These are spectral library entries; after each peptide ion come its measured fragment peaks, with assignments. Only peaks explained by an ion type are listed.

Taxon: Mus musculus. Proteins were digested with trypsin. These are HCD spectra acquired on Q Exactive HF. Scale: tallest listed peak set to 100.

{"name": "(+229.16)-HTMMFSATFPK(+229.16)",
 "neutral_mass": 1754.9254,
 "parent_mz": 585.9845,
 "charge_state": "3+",
 "masses": [120.081, 159.077, 217.098, 230.171, 234.642, 235.108, 237.168, 300.162, 339.235, 367.229, 376.275, 440.282, 450.267, 468.277, 473.329, 473.728, 571.323, 581.307, 599.318, 620.398, 702.364, 721.443, 730.359, 849.434, 877.426, 946.448, 964.457, 1118.534],
 "heights": [91, 2, 5, 49, 2, 2, 8, 6, 3, 18, 40, 2, 7, 33, 100, 2, 6, 8, 44, 3, 7, 2, 34, 2, 6, 5, 3, 2],
 "ann": ["F immonium", "internal SA", "internal FS-H2O", "intact tag", "b2++", "internal FS", "y2++", "b3++", "a1", "b1", "y1", "a2", "b2-H2O", "b2", "y2", "b6-H2O++", "a3", "b3-H2O", "b3", "y3", "a4", "y4", "b4", "a5", "b5", "b6-H2O", "b6", "b8-H2O"]}
P(correct): 99%

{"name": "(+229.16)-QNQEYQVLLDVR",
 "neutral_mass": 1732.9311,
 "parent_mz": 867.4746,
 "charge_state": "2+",
 "masses": [136.076, 157.109, 158.092, 175.119, 187.108, 213.160, 215.103, 230.170, 243.109, 256.177, 257.161, 274.187, 292.129, 330.234, 342.202, 358.229, 372.151, 372.188, 389.214, 391.197, 403.161, 421.172, 444.277, 472.272, 502.298, 572.336, 600.330, 615.383, 701.378, 712.348, 714.450, 729.373, 864.443, 875.410, 892.437, 992.499, 1003.467, 1005.573, 1020.495, 1091.566, 1119.562, 1134.613, 1232.649, 1376.716, 1460.758],
 "heights": [9, 1, 7, 32, 3, 1, 1, 23, 3, 1, 8, 100, 4, 10, 2, 12, 3, 2, 2, 2, 1, 2, 3, 7, 1, 4, 8, 1, 4, 2, 1, 16, 3, 1, 9, 4, 2, 3, 12, 1, 5, 1, 2, 2, 2],
 "ann": ["Y immonium", "y1-H2O", "y1-NH3", "y1", "internal DV-CO", "internal VL", "internal DV", "intact tag", "internal NQ", "y2-H2O", "y2-NH3", "y2", "internal YQ", "a1", "internal LLD", "b1", "internal NQE", "y3-NH3", "y3", "internal YQV", "internal QEY-H2O", "internal QEY", "a2", "b2", "y4", "a3", "b3", "y5", "a4", "b4-NH3", "y6", "b4", "a5", "b5-NH3", "b5", "a6", "b6-NH3", "y8", "b6", "a7", "b7", "y9", "b8", "y11", "b10"]}
P(correct): 99%